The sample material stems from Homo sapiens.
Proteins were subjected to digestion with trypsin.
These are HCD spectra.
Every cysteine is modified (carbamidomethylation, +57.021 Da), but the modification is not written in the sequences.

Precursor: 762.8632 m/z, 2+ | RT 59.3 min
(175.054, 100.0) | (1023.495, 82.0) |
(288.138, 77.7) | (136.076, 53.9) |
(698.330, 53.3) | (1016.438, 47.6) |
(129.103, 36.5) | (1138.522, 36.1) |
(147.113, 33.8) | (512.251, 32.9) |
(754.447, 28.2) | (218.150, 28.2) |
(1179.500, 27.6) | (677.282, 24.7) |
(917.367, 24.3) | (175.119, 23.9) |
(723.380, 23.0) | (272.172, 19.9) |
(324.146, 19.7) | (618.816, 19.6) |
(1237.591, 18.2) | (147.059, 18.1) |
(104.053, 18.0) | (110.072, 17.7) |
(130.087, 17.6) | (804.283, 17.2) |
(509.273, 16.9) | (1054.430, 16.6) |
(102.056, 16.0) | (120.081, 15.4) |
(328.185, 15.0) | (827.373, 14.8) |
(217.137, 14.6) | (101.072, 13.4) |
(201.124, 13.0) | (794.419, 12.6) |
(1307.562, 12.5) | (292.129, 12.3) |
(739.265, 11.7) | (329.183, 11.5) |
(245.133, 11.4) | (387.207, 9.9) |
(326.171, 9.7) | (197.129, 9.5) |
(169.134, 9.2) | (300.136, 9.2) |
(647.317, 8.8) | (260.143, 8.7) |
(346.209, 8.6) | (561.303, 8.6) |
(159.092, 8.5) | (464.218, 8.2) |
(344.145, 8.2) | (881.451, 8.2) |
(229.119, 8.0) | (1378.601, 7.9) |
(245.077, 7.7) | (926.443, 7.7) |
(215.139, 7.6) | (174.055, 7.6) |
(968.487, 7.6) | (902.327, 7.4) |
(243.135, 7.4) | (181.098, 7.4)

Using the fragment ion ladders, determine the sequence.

The neutral mass calculated from the precursor m/z 762.8632 and charge 2+ is 1523.712 Da.

In the y series, reading runs from the C-terminus and begins at water plus a proton (19.018):
y1 147.113: +128.095 = K
y? 464.218: +317.105 = a gap that could be M + W
y? 698.330: +234.112 = a gap that could be A + Y, or F + S, or H + P
y? 827.373: +129.043 = E
y? 926.443: +99.070 = V
y? 1023.495: +97.052 = P
y? 1138.522: +115.027 = D
y? 1237.591: +99.069 = V
The last y ion falls 287.13 short of MH+, which corresponds to a gap that could be M + R, or T + W

Series: b; read from: N-terminus; start: a proton (1.007):
b? 175.054: +174.047 = a mass that would fit S + S
b? 288.138: +113.084 = L/I
b? 387.207: +99.069 = V

So far the sequence reads <174.047>LVDPVE<234.112><317.105>K, with masses in place of the unread parts. I and L are not distinguished.

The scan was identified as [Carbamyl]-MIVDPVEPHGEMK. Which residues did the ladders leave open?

[Carbamyl]-M weighs 174.046, for the gap of 174.047.
PH weighs 234.112, for the gap of 234.112.
GEM weighs 317.105, for the gap of 317.105.
The whole peptide comes to 1523.711 Da, against 1523.712 measured.

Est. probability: 0.99
Assigned peaks: 175.05 b1 | 1023.50 y9 | 288.14 b2 | 698.33 y6 | 129.10 y1-H2O | 1138.52 y10 | 147.11 y1 | 512.25 y9(2+) | 1237.59 y11 | 147.06 a1 | 104.05 immonium M | 110.07 immonium H | 130.09 y1-NH3 | 102.06 immonium E | 328.19 int IVD | 827.37 y7 | 201.12 int VE-CO | 387.21 b3 | 326.17 int PVE | 197.13 int PV | 169.13 int PV-CO | 260.14 a2 | 464.22 y4 | 229.12 int VE | 926.44 y8